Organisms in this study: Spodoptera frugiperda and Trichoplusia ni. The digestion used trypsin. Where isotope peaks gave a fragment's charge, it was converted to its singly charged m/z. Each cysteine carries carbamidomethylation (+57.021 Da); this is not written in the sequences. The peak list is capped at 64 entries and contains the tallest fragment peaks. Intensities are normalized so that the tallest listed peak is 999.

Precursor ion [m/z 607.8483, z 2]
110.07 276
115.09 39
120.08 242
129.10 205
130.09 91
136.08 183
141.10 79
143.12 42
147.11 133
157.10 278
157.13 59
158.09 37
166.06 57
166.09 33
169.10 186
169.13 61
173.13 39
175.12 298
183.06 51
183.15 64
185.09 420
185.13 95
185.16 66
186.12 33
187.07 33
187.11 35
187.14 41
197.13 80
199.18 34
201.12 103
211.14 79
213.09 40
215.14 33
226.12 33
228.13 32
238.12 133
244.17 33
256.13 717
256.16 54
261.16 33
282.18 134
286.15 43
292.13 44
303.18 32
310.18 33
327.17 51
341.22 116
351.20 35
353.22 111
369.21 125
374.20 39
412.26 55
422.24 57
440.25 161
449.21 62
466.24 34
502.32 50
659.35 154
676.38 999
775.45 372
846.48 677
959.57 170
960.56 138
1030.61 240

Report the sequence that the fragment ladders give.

The neutral mass calculated from the precursor m/z 607.8483 and charge 2+ is 1213.682 Da.

The y ions, taken from the C-terminus, build up from water plus a proton (19.018):
y1 175.12: +156.10 = R
y2 303.18: +128.06 = Q
y3 466.24: +163.06 = Y
y5 676.38: +210.14 = perhaps L/I + P (order unknown)
y6 775.45: +99.07 = V
y7 846.48: +71.03 = A
y8 959.57: +113.09 = L/I
y9 1030.61: +71.04 = A
Whole peptide (MH+) minus the last y ion: 184.08 = perhaps P + S (order unknown)

b fragments, read from the N-terminus, starting with one proton (1.007):
b2 185.09: +184.08 = perhaps P + S (order unknown)
b3 256.13: +71.04 = A
b4 369.21: +113.08 = L/I
b5 440.25: +71.04 = A

Combined: [184.08 Da]ALAV[210.14 Da]YQR. These steps give only the mass of each gap. L stands for leucine or isoleucine, which have the same mass.

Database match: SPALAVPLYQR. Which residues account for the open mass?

184.08: SP, 184.085 by calculation
210.14: PL, 210.137 by calculation
The whole peptide comes to 1213.682 Da, against 1213.682 measured.

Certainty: high, 99%
Interpreted peaks: 136.08 is Imm-Y | 141.10 is internal PA-CO | 157.10 is a2 | 157.13 is internal AL-CO | 158.09 is y1-NH3 | 169.10 is internal PA | 169.13 is internal VP-CO | 175.12 is y1 | 183.15 is internal PL-CO | 185.09 is b2 | 185.13 is internal AL | 197.13 is internal VP | 211.14 is internal PL | 228.13 is a3 | 238.12 is b3-H2O | 256.13 is b3 | 256.16 is internal ALA | 282.18 is internal PAL | 286.15 is y2-NH3 | 292.13 is internal YQ | 303.18 is y2 | 341.22 is a4 | 351.20 is b4-H2O | 353.22 is internal PALA | 369.21 is b4 | 374.20 is internal PLY | 412.26 is a5 | 422.24 is b5-H2O | 440.25 is b5 | 449.21 is y3-NH3 | 466.24 is y3 | 659.35 is y5-NH3 | 676.38 is y5 | 775.45 is y6 | 846.48 is y7 | 959.57 is y8 | 1030.61 is y9